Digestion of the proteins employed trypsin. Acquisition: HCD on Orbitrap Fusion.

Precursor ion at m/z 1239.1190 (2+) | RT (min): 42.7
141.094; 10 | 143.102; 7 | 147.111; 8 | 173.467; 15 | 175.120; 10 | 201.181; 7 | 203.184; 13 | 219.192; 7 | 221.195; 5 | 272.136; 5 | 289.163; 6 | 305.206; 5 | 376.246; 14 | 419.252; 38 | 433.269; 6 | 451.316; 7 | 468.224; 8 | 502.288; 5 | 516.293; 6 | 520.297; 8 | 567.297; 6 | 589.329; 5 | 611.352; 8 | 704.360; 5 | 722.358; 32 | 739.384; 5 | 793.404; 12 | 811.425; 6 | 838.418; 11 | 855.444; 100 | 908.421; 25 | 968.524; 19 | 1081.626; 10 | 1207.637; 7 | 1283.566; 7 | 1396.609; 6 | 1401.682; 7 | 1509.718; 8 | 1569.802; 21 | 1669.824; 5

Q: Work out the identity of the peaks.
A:
* 855.444 = y7
* 419.252 = b1
* 722.358 = b4
* 908.421 = b6
* 1569.802 = y13
* 968.524 = y8
* 793.404 = b5
* 838.418 = y7-17
* 1081.626 = y9
* 175.120 = y1
* 520.297 = b2
* 1509.718 = b11
* 468.224 = int PQNQ
* 1283.566 = b9
* 516.293 = y4
* 1396.609 = b10
* 289.163 = y2
* 589.329 = b3-18
* 272.136 = y2-17
* 704.360 = b4-18
* 502.288 = b2-18

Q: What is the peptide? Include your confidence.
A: [+304.2054]-NTSDAN[+0.9840]SC[+57.0215]QIIIPQNQVNR, probability 99%

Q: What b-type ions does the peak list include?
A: b1, b2, b4, b5, b6, b9, b10 and b11.

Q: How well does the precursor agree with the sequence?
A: A theoretical m/z of 1239.1214 puts the error at -2.0 ppm.